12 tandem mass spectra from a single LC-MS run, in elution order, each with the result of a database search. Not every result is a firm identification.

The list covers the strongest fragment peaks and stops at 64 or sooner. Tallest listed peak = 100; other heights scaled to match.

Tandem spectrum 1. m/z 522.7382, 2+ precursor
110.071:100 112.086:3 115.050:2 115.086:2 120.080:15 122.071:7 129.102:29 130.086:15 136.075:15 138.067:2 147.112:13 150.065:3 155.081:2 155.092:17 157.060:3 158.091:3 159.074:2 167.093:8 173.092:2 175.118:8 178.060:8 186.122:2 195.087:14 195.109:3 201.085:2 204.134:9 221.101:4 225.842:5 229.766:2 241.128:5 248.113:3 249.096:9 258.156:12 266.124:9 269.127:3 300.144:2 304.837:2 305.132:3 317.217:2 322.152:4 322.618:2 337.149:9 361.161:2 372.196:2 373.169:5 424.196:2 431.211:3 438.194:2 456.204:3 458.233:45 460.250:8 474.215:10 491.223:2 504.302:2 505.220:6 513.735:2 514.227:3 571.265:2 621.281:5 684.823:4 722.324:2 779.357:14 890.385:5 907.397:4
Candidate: HQGTFTD[-18.0106]EK
How sure: 60%
Also possible: HQGTFTDE[-18.0106]K [25%]; HQGTFT[-18.0106]DEK [5%]
Source protein: SWI/SNF complex subunit SMARCC1 (SMARCC1, Q92922); Location: 191-199
Peak assignments, taking the likeliest candidate: y1+ 147.112, y3+ 373.169, y4+ 474.215, y5+ 621.281, y6+ 722.324, y7+ 779.357, b2+ 266.124, b4+ 424.196, b5+ 571.265, y1-H2O+ 129.102, y1-NH3+ 130.086, y4-H2O+ 456.204, y8-NH3+ 890.385, b2-H2O+ 248.113, b2-NH3+ 249.096, b3-H2O+ 305.132, precursor-H2O++ 513.735, precursor-NH3++ 514.227, int. GT 159.074, imm H 110.071, imm F 120.080

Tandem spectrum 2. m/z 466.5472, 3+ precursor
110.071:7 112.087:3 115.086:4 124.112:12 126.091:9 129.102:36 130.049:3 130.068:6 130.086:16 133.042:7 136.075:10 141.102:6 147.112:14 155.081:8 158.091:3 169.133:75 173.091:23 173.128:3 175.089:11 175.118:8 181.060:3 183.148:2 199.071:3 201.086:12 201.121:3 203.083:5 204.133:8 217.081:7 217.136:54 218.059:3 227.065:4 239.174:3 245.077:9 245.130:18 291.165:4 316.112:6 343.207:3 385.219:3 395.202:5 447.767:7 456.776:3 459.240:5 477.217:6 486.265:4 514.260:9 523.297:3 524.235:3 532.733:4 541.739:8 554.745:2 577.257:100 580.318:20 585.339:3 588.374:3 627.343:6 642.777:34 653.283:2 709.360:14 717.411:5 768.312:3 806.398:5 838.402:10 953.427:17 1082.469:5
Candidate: no confident match

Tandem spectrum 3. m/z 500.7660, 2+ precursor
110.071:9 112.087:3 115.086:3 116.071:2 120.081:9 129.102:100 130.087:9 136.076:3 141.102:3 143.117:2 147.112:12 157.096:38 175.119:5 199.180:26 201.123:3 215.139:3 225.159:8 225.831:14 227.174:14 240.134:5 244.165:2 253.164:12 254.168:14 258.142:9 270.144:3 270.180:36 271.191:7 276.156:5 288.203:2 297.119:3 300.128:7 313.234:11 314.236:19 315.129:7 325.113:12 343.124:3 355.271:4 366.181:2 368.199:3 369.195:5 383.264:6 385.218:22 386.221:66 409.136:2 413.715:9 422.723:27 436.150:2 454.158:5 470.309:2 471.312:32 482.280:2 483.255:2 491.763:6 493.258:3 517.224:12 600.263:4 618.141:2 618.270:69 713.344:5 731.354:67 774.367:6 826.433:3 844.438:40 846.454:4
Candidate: GVLLTD[-18.0106]GSEK
How sure: 40%
Also possible: GVLLTDGS[-18.0106]EK [25%]; GVLLTDGSE[-18.0106]K [20%]
Source protein: SWI/SNF-related matrix-associated actin-dependent regulator of chromatin subfamily A member 4 (SMARCA4, P51532); Location: 1015-1024
Peak assignments, taking the likeliest candidate: y1+ 147.112, y2+ 276.156, y5+ 517.224, y6+ 618.270, y7+ 731.354, y7++ 366.181, y8+ 844.438, y8++ 422.723, b2+ 157.096, b3+ 270.180, b4+ 383.264, y1-NH3+ 130.087, y2-H2O+ 258.142, y6-H2O+ 600.263, y7-H2O+ 713.344, y8-H2O+ 826.433, y8-H2O++ 413.715, a2+ 129.102, a4+ 355.271, precursor-H2O++ 491.763, int. LL-CO 199.180, int. LT 215.139, int. LL 227.174, int. TD[-18.0106]GS 343.124

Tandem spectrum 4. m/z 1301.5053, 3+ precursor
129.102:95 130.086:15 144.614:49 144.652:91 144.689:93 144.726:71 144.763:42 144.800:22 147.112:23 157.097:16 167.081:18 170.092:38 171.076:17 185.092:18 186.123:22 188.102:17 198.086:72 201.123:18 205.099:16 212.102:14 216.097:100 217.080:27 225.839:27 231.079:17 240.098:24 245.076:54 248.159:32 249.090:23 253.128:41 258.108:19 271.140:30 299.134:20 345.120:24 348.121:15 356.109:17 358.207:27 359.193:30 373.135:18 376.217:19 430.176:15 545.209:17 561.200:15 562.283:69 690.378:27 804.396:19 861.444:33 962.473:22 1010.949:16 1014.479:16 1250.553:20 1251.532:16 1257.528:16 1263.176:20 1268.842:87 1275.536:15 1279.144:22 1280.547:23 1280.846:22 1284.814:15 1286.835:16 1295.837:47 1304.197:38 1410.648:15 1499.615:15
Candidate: GGTM[+15.9949]TDLDEQEDESMETTGKDEDENS[+79.9663]TGNKGEQTK
How sure: 65%
Also possible: GGTM[+15.9949]TDLDEQEDESMETT[+79.9663]GKDEDENSTGNKGEQTK [5%]; GGTM[+15.9949]TDLDEQEDESMET[+79.9663]TGKDEDENSTGNKGEQTK [5%]
Peak assignments, taking the likeliest candidate: y1+ 147.112, y2+ 248.159, y3+ 376.217, y5+ 562.283, y6+ 690.378, y8+ 861.444, y9+ 962.473, b3+ 216.097, y1-H2O+ 129.102, y1-NH3+ 130.086, y3-H2O+ 358.207, y3-NH3+ 359.193, y19-H3PO4++ 1010.949, y27-H3PO4++ 1499.615, b3-H2O+ 198.086, b4-CH4SO+ 299.134, b4-H2O+ 345.120, b6-H2O+ 561.200, a3+ 188.102, precursor-H3PO4+++ 1268.842, precursor-NH3+++ 1295.837, int. ESM 348.121, int. DEQ 373.135

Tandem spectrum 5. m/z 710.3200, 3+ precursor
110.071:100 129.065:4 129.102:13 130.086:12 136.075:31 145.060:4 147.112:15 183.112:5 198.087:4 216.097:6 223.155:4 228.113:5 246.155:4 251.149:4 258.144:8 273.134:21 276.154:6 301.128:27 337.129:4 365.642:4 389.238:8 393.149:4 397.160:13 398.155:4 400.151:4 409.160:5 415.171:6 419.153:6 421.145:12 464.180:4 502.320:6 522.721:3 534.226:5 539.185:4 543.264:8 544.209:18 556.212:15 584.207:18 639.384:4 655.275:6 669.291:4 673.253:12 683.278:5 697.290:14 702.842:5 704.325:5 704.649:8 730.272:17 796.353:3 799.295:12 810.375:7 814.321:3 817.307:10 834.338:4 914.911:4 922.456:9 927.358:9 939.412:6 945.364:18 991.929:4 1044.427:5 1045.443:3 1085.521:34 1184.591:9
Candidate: HYNEEGSQVYN[-17.0265]DAHILEK
How sure: 70%
Also possible: none
Peak assignments: y1+ 147.112, y2+ 276.154, y3+ 389.238, y4+ 502.320, y5+ 639.384, y8+ 922.456, y9+ 1085.521, y9++ 543.264, y10+ 1184.591, y16++ 914.911, b2+ 301.128, b3+ 415.171, b4+ 544.209, b5+ 673.253, b5++ 337.129, b6+ 730.272, b6++ 365.642, b7+ 817.307, b7++ 409.160, b8+ 945.364, b9+ 1044.427, b9++ 522.721, b14++ 814.321, b17++ 991.929, y1-H2O+ 129.102, y1-NH3+ 130.086, y2-H2O+ 258.144, b3-H2O+ 397.160, b7-H2O+ 799.295, b7-H2O++ 400.151, b8-H2O+ 927.358, b8-H2O++ 464.180, a2+ 273.134, precursor-H2O+++ 704.325, precursor-NH3+++ 704.649, int. GS 145.060, int. SQ-H2O 198.087, int. SQ 216.097, int. HI-CO 223.155, int. HI 251.149, int. N[-17.0265]DAH 421.145, imm H 110.071, imm Y 136.075

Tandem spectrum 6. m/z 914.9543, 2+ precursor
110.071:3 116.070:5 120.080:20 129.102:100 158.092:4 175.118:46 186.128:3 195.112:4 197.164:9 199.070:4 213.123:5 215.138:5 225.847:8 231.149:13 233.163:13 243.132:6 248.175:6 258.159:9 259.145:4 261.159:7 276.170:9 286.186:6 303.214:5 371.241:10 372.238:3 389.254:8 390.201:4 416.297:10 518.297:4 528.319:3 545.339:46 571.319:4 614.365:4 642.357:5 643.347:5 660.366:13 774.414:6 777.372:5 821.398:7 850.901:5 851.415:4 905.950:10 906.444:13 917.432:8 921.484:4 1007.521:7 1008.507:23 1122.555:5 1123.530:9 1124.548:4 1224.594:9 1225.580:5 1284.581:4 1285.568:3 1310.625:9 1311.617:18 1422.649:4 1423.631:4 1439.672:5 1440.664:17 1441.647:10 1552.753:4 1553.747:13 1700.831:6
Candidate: KFLESTDSFNN[+0.9840]ELKR
How sure: 99%
Also possible: none
Matched intensity: 64%; Source protein: SWI/SNF-related matrix-associated actin-dependent regulator of chromatin subfamily E member 1 (SMARCE1, Q969G3); Location: 258-272
Peak assignments: y1+ 175.118, y2+ 303.214, y3+ 416.297, y4+ 545.339, y5+ 660.366, y6+ 774.414, y7+ 921.484, y8+ 1008.507, y9+ 1123.530, y10+ 1224.594, y11+ 1311.617, y12+ 1440.664, y13+ 1553.747, y13++ 777.372, y14+ 1700.831, y14++ 850.901, b2+ 276.170, b3+ 389.254, b4+ 518.297, b7+ 821.398, b11+ 1284.581, y1-NH3+ 158.092, y2-NH3+ 286.186, y4-NH3+ 528.319, y5-H2O+ 642.357, y5-NH3+ 643.347, y12-H2O+ 1422.649, y12-NH3+ 1423.631, b2-H2O+ 258.159, b2-NH3+ 259.145, b3-H2O+ 371.241, a2+ 248.175, precursor-H2O++ 905.950, precursor-NH3++ 906.444, int. LE-CO 215.138, int. FL-CO 233.163, int. LE 243.132, int. FL 261.159, int. FLE 390.201, imm F 120.080

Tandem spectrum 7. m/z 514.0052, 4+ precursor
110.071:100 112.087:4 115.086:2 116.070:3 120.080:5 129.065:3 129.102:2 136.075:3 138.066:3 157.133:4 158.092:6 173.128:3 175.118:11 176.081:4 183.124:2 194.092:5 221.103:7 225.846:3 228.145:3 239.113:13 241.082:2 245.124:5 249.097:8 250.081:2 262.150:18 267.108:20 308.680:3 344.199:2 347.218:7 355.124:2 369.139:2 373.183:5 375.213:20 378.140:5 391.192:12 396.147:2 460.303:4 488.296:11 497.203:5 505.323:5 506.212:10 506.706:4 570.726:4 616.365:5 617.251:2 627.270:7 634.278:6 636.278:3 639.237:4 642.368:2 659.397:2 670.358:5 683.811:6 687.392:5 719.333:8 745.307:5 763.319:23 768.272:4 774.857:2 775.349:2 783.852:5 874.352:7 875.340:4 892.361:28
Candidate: not identified

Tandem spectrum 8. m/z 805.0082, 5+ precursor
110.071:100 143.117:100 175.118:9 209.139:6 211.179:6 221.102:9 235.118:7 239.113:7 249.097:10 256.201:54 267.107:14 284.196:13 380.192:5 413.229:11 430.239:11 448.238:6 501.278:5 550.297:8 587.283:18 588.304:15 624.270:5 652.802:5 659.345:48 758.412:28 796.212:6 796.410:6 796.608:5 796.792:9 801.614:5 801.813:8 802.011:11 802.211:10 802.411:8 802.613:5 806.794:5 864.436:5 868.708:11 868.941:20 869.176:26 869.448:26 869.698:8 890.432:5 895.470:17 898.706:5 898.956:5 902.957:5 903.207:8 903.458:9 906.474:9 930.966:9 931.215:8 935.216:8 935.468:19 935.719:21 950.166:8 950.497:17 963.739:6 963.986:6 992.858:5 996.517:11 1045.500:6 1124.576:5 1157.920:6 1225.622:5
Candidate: [+57.0215]-LIEHPSSSHQMLSEIRPQAIEQVQTQTHVASAPASR
How sure: 35%
Also possible: none
Peak assignments: y1+ 175.118, y4+ 430.239, y5+ 501.278, y6+ 588.304, y7+ 659.345, y8+ 758.412, y9+ 895.470, y9++ 448.238, y10+ 996.517, y11+ 1124.576, y12+ 1225.622, y25+++ 906.474, y26+++ 950.166, y32+++ 1157.920, b2+ 284.196, b4+ 550.297, b9+ 1045.500, b10++ 587.283, b11++ 652.802, y17-H2O++ 902.957, y17-NH3++ 903.458, b8-H2O+ 890.432, a1+ 143.117, a2+ 256.201, int. TH-H2O 221.102, int. HP 235.118, int. TH 239.113, int. EH-H2O 249.097, int. EH 267.107, int. IEH 380.192, int. PSSSHQ 624.270, imm H 110.071, y26+++ isotope 950.497

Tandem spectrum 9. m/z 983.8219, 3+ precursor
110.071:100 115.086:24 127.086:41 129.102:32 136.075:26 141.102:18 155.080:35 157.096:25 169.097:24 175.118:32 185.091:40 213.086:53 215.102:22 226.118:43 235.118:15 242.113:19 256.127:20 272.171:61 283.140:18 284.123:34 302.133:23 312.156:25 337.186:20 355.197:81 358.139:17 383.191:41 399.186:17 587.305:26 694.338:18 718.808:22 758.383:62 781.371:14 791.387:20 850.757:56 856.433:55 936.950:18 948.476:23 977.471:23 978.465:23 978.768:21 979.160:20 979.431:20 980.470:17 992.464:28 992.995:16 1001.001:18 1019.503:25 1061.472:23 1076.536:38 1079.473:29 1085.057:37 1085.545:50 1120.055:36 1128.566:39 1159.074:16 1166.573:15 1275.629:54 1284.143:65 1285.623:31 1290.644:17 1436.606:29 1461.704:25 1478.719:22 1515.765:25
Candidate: VDSVPD[-18.0106]VSPAPSPAGIPHGSQTIGNHFQR
How sure: 15%
Also possible: VDS[-18.0106]VPDVSPAPSPAGIPHGSQTIGNHFQR [15%]
Peak assignments, taking the likeliest candidate: y1+ 175.118, y4+ 587.305, y13+ 1478.719, y19++ 1001.001, y21++ 1085.057, y22++ 1128.566, b2+ 215.102, b3+ 302.133, b7+ 694.338, b8+ 781.371, y13-NH3+ 1461.704, y21-NH3++ 1076.536, y22-NH3++ 1120.055, b3-H2O+ 284.123, b4-H2O+ 383.191, b21-H2O++ 980.470, int. PAG 226.118, int. SPA 256.127, int. VSPA 355.197, int. DSVP 399.186, imm H 110.071

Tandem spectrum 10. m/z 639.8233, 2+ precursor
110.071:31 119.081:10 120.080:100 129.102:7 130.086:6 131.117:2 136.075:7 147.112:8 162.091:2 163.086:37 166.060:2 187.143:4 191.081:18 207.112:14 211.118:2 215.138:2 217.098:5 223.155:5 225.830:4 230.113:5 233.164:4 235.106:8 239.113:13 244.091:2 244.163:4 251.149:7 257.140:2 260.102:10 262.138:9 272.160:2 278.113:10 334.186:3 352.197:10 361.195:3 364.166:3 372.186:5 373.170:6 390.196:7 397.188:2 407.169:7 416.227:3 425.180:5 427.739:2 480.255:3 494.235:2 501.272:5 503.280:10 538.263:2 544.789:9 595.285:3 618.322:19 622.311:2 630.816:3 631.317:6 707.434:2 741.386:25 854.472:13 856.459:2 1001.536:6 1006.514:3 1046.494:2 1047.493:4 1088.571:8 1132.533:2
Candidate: [+43.0058]-FSFITHLQDK
How sure: 85%
Also possible: none
Matched intensity: 83%; Source protein: AT-rich interactive domain-containing protein 2 (ARID2, Q68CP9); Location: 1680-1689
Peak assignments: y1+ 147.112, y2+ 262.138, y3+ 390.196, y4+ 503.280, y6+ 741.386, y7+ 854.472, y7++ 427.739, y8+ 1001.536, y8++ 501.272, y9+ 1088.571, y9++ 544.789, b1+ 191.081, b2+ 278.113, b3+ 425.180, b4+ 538.263, b9+ 1132.533, y1-H2O+ 129.102, y1-NH3+ 130.086, y3-H2O+ 372.186, y3-NH3+ 373.170, b2-H2O+ 260.102, b3-H2O+ 407.169, a1+ 163.086, a3+ 397.188, precursor-H2O++ 630.816, precursor-NH3++ 631.317, int. IT-CO 187.143, int. SF-CO 207.112, int. TH-CO 211.118, int. IT 215.138, int. SF-H2O 217.098, int. HL-CO 223.155, int. SF 235.106, int. TH 239.113, int. QD 244.091, int. HL 251.149, int. ITH-H2O 334.186, int. ITH 352.197, int. THLQ 480.255, int. HLQD 494.235, imm H 110.071, imm F 120.080

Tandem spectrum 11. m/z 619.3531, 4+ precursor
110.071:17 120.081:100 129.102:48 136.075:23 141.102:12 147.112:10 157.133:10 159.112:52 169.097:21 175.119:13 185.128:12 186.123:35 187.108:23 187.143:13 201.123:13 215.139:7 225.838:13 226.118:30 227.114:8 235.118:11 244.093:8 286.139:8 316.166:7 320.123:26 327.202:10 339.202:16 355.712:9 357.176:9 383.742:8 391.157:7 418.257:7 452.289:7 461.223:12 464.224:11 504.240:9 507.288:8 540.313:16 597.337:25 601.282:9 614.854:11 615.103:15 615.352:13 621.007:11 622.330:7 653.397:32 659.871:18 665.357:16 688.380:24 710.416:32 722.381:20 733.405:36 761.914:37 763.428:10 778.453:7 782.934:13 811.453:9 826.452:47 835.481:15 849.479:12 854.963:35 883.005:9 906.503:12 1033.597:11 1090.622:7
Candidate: SVKPQILSVFGDIALAIGGEFK[+57.0215]K
How sure: 50%
Also possible: SVKPQILSVFGDIALAIGGE[+57.0215]FKK [15%]
Peak assignments, taking the likeliest candidate: y1+ 147.112, y5+ 665.357, y6+ 722.381, y8+ 906.503, y10+ 1090.622, y12++ 659.871, y13++ 688.380, y14++ 761.914, y15++ 811.453, y16++ 854.963, y21+++ 763.428, b2+ 187.108, b5+ 540.313, b6+ 653.397, b6++ 327.202, b7++ 383.742, y1-H2O+ 129.102, b2-H2O+ 169.097, b8-H2O++ 418.257, a2+ 159.112, precursor-H2O++++ 614.854, precursor-NH3++++ 615.103, int. IA-CO 157.133, int. IA 185.128, int. LS 201.123, int. PQ 226.118, int. GGE 244.093, int. GDI 286.139, int. FGD 320.123, int. PQI 339.202, int. GDIA 357.176, int. GGEF 391.157, imm F 120.081, precursor-NH3++++ isotope 615.352

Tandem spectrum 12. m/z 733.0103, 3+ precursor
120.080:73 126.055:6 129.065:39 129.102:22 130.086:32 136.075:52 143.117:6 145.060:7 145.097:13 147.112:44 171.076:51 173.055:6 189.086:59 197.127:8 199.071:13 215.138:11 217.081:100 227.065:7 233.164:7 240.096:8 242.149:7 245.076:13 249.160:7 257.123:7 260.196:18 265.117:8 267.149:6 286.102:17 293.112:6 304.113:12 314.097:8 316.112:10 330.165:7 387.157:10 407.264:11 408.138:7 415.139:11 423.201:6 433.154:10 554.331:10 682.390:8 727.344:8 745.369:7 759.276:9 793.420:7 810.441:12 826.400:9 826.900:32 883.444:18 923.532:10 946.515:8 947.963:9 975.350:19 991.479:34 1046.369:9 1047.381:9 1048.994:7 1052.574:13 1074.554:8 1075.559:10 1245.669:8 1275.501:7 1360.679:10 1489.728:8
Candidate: TDSEIYEDAVELQQFFIK with a sodium ion in place of a proton (+21.982 Da); the site is not settled
How sure: 90%
Also possible: none
Source protein: Protein polybromo-1 (PBRM1, Q86U86); Location: 857-874
Peak assignments: y1+ 147.112, y2+ 260.196, y3+ 407.264, y4+ 554.331, y5+ 682.390, y6+ 810.441, y7+ 923.532, y8+ 1074.554, y13++ 826.400, b2+ 217.081, b3+ 304.113, b4+ 433.154, y1-H2O+ 129.102, y1-NH3+ 130.086, y6-NH3+ 793.420, b2-H2O+ 199.071, b3-H2O+ 286.102, a2+ 189.086, precursor-NH3+++ 727.344, int. ED-H2O 227.065, int. LQ 242.149, int. ED 245.076, int. QQ 257.123, int. E[+21.9819]L 265.117, int. YE 293.112, int. EDA 316.112, int. SEI 330.165, int. YED 408.138, int. QFF 423.201, imm F 120.080, imm Y 136.075, y8+ isotope 1075.559

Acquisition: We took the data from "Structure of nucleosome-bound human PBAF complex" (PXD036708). Species: Homo sapiens. Sample conditions: strain: Expi293F; material: purified recombinant PBAF complex bound to acetylated nucleosome; treatment: DSS cross-linking with ADP-BeF3. Digestion was done with trypsin. Measured on Q Exactive (HCD).